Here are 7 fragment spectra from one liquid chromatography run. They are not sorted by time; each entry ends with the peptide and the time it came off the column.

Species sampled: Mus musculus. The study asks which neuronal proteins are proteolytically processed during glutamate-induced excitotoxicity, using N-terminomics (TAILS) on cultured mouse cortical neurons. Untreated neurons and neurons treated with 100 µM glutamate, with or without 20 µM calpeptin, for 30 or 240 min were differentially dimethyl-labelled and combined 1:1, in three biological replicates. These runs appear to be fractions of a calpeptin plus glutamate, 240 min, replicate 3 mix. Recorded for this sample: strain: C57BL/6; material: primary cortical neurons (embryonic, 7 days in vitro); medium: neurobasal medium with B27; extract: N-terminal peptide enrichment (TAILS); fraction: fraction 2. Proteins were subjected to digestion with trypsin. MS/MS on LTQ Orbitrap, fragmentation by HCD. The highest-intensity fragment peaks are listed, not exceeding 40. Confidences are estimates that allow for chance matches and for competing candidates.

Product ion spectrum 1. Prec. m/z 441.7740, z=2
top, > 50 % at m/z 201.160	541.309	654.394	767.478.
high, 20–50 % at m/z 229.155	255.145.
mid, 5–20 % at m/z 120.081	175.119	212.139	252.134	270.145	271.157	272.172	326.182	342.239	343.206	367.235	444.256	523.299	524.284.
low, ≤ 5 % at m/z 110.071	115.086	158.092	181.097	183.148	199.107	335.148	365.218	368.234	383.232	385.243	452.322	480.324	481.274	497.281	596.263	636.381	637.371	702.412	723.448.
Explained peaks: y1 +R at 175.119; y2 +P at 272.172; y3 +A at 343.206; y4 +T at 444.256; y5 +P at 541.309; y5++ at 271.157; y6 +L at 654.394; y7 +I at 767.478; b2 +[Dimethyl]-SI at 229.155; b3 +L at 342.239; y1-NH3 at 158.092; y2-NH3 at 255.145; y3-NH3 at 326.182; y5-H2O at 523.299; y5-NH3 at 524.284; y6-H2O at 636.381; y6-NH3 at 637.371; a2 at 201.160; int(PT-H2O) at 181.097; int(PT) at 199.107; int(PTA-H2O) at 252.134; int(PTA) at 270.145; int(LPTA) at 383.232
Sequences that fit:
#1 [Dimethyl]-SILPTAPR	90%
Retention time: 54.0 min

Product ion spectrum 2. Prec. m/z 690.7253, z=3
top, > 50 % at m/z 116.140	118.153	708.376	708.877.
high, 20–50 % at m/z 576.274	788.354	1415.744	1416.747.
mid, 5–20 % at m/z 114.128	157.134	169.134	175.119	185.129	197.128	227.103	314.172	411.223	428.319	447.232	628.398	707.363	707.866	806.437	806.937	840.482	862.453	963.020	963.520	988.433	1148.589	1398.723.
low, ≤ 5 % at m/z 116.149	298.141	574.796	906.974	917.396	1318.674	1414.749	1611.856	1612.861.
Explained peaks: y1 +R at 175.119; y4 +SNA at 447.232; y5 +E at 576.274; y7 +PD at 788.354; y8 +E at 917.396; y9 +A at 988.433; y10 +K[Dimethyl:2H(4)] at 1148.589; y10++ at 574.796; y13 +PGI at 1415.744; y13++ at 708.376; y15 +PV at 1611.856; y15++ at 806.437; y18++ +LAE at 963.020; y13-NH3 at 1398.723; y16-NH3++ at 862.453; a1 at 118.153; int(LA-CO) at 157.134; int(PV-CO) at 169.134; int(LA) at 185.129; int(PV) at 197.128; int(EP) at 227.103; int(AEP) at 298.141; int(LAE) at 314.172; int(LAEP) at 411.223; int(PGIK[Dimethyl:2H(4)]) at 428.319; int(PGIK[Dimethyl:2H(4)]AE) at 628.398; y13++ isotope at 708.877; y15++ isotope at 806.937; y18++ isotope at 963.520; y13 isotope at 1416.747; y15 isotope at 1612.861
Sequences that fit:
#1 [Dimethyl:2H(4)]-LLAEPVPGIK[Dimethyl:2H(4)]AEPDESNAR	90%
Retention time: 67.2 min

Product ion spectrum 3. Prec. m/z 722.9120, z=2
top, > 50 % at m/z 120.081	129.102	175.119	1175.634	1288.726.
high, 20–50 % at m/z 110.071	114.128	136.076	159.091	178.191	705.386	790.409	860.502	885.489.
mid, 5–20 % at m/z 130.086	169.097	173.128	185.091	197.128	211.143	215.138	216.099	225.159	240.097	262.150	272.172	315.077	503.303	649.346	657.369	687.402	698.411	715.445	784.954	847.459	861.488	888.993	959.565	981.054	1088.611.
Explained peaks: y1 +R at 175.119; y2 +S at 262.150; y7 at 860.502; y8 +V at 959.565; y9 +E at 1088.611; y10 +S at 1175.634; y11 +L at 1288.726; a1 at 129.102; int(PS) at 185.091; int(LP) at 211.143; imm(F) at 120.081
Sequences that fit:
#1 [Dimethyl]-QLSEVFIQLPSR	90%
Retention time: 98.0 min

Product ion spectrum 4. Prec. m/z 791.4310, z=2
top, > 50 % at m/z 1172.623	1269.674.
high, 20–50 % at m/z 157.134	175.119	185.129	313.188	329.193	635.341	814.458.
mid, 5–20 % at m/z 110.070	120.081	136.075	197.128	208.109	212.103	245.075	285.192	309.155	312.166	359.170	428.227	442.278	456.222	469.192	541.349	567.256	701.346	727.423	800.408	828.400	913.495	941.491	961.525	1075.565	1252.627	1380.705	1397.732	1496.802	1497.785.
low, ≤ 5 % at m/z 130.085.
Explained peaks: y1 +R at 175.119; y3 +PG at 329.193; y4 +L at 442.278; y5 +V at 541.349; y6 +W at 727.423; y7 +S at 814.458; y8 +F at 961.525; y9 +N at 1075.565; y10 +P at 1172.623; y11 +P at 1269.674; y11++ at 635.341; y12 +Q at 1397.732; y13 +V at 1496.802; b2 +[Dimethyl]-GV at 185.129; b3 +Q at 313.188; y3-NH3 at 312.166; y12-NH3 at 1380.705; a2 at 157.134; a3 at 285.192; int(PN) at 212.103; int(PPN) at 309.155; int(PNF) at 359.170; int(PPNF) at 456.222; imm(F) at 120.081
Sequences that fit:
#1 [Dimethyl]-GVQPPNFSWVLPGR	90%
Retention time: 107.0 min

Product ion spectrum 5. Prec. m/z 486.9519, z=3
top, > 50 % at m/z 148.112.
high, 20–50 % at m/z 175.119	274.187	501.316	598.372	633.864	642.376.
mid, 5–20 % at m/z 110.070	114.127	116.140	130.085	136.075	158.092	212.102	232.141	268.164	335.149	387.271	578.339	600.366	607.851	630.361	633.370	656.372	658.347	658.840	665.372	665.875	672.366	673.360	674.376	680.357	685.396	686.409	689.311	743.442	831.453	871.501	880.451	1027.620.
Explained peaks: y1 +R at 175.119; y3 +VL at 387.271; y4 +N at 501.316; y5 +E at 630.361; y6 +I at 743.442; y7 +Q at 871.501; y8 +K[Dimethyl] at 1027.620; y10++ +QQ at 642.376; y1-NH3 at 158.092; y10-H2O++ at 633.370; b10-H2O++ at 633.864; a1 at 148.112
Sequences that fit:
#1 [Dimethyl]-FQQK[Dimethyl]QIENVLR	90%
Retention time: 52.9 min

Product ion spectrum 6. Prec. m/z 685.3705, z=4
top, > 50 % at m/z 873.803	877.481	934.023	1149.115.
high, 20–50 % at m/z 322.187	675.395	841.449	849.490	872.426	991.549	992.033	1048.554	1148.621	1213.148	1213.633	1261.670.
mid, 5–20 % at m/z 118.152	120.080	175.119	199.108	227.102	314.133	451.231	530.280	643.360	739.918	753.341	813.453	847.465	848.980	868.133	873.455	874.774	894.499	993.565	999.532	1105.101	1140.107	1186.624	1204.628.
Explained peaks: y1 +R at 175.119; y2 +F at 322.187; y3 +E at 451.231; y7 at 894.499; y8 +V at 993.565; y11++ +SLR at 675.395; y12++ +E at 739.918; y13++ +F at 813.453; y14++ +A at 848.980; y15++ +G at 877.481; y16++ +L at 934.023; y17++ +D at 991.549; y18++ +N at 1048.554; y19++ +L at 1105.101; y20++ +S at 1148.621; y21++ +E at 1213.148; y22++ +P at 1261.670; y22+++ at 841.449; y23+++ +P at 873.803; b5 at 530.280; b6 +L at 643.360; b8 +ND at 872.426; b16++ at 873.455; y20-NH3++ at 1140.107; y21-NH3++ at 1204.628; int(PE-CO) at 199.108; int(PE) at 227.102; int(PES) at 314.133; imm(F) at 120.080; y20++ isotope at 1149.115
Sequences that fit:
#1 [Dimethyl:2H(4)]-SPPESLNDLGAFESLRVPGK[Dimethyl:2H(4)]EEFR	90%
Retention time: 95.4 min

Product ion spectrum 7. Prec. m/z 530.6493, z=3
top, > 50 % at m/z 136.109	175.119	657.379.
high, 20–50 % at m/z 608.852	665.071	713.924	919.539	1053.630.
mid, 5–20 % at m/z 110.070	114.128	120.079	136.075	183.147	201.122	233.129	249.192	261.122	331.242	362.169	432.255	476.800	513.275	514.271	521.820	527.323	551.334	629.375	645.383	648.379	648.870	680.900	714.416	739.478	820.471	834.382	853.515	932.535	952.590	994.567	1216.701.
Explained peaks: y1 +R at 175.119; y4 +VSA at 432.255; y6 +FK[Dimethyl:2H(4)] at 739.478; y7 +N at 853.515; y8 +V at 952.590; y8++ at 476.800; y9 +T at 1053.630; y9++ at 527.323; y10 +Y at 1216.701; y10++ at 608.852; y11++ +P at 657.379; y12++ +L at 713.924; b10++ at 629.375; y11-H2O++ at 648.379; y11-NH3++ at 648.870; a1 at 136.109; a2 at 249.192; int(TV) at 201.122; int(PY-CO) at 233.129; int(PY) at 261.122; int(PYT) at 362.169; imm(F) at 120.079; imm(Y) at 136.075
Sequences that fit:
#1 [Dimethyl:2H(4)]-MLPYTVNFK[Dimethyl:2H(4)]VSAR	90%
Retention time: 77.8 min